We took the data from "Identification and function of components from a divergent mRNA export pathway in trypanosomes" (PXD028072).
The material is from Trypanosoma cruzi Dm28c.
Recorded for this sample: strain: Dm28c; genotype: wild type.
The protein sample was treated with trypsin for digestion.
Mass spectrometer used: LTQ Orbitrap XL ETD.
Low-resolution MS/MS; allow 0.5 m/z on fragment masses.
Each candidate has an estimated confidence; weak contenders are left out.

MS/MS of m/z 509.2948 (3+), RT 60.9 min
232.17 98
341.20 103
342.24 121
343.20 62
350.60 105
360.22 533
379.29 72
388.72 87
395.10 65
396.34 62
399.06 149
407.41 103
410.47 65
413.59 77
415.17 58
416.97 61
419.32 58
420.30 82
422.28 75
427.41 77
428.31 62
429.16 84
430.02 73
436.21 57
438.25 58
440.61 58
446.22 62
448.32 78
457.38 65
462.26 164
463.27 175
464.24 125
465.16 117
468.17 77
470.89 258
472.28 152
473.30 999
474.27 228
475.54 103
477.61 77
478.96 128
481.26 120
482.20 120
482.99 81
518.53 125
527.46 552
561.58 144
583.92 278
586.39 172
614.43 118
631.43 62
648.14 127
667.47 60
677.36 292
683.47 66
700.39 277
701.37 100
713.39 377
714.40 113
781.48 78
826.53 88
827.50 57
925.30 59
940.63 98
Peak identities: y2 +GR = 232.17, y3 +Q = 360.22, y4 +L = 473.30, y5 +L = 586.39, y6 +N = 700.39, y7++ +L = 407.41, b6 = 614.43, b7 +V = 713.39, b8 +L = 826.53, b9 +N = 940.63, b9++ = 470.89, b10++ +L = 527.46, b11++ +L = 583.92, b12++ +Q = 648.14, y3-H2O = 342.24, y6-NH3 = 683.47, b5-NH3 = 468.17, b10-H2O++ = 518.53, y4 isotope = 474.27, y6 isotope = 701.37, b7 isotope = 714.40, b8 isotope = 827.50
Suggested sequence: KIDAGEVLNLLQGR
Match probability: 0.99
Mods: none; Molecular formula: C66H116N20O21; Calculated mass: 1524.8624 Da; Explained intensity: 56%; Backbone bonds with an ion: 7 of 13